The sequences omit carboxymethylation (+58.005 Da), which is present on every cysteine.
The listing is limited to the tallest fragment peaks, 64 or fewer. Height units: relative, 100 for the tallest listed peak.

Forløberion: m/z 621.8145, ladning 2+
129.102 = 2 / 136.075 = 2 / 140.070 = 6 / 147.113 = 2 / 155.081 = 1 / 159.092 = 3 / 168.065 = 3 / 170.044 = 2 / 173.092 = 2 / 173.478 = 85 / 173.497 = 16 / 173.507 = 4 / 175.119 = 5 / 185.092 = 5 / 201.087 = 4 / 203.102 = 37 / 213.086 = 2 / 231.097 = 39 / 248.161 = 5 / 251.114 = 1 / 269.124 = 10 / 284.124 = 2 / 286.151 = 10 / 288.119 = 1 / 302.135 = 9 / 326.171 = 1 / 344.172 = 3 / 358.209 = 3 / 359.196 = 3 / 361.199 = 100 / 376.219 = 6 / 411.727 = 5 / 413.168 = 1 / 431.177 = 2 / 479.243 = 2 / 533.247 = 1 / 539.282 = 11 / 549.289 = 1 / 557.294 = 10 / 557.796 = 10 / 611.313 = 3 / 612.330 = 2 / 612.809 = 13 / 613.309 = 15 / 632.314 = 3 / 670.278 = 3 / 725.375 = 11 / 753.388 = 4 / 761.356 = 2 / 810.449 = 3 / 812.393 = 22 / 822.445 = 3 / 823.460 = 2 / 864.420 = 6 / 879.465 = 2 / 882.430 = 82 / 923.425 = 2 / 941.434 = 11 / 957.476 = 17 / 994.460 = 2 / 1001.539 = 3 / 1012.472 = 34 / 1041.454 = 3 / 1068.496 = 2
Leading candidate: ERPVEVGDWR
Estimated confidence: confident
Modified residues: none; Monoisotopic mass: 1241.6153 Da; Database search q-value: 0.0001; Precursor neutral mass: 1241.614 Da; Order not shown by the fragments: P3-V4, G7-D8
Interpreted peaks: 361.199 = y2; 882.430 = b8; 957.476 = y8; 613.309 = parent-H2O^2 isotope; 612.809 = parent-H2O^2; 557.796 = y9^2 isotope; 286.151 = b2; 269.124 = b2-NH3; 557.294 = y9^2; 864.420 = b8-H2O; 175.119 = y1; 632.314 = y5; 611.313 = b5; 159.092 = imm. W; 344.172 = y2-NH3; 761.356 = y6; 479.243 = y8^2; 326.171 = internal PVE; 533.247 = y4
Another precursor seems to contribute: TEAESWYQTK (2+, m/z 621.79): 147.113 = y1; 231.097 = b2; 248.161 = y2; 302.135 = b3; 376.219 = y3; 431.177 = b4; 539.282 = y4; 812.393 = y6; 941.434 = y7; 1012.472 = y8

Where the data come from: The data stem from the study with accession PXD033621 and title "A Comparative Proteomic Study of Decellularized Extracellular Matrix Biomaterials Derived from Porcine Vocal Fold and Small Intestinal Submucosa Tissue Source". Biological source: Sus scrofa. Experimental condition: material: vocal fold; treatment: native (not decellularized). enzyme=trypsin. Instrument | Orbitrap Fusion.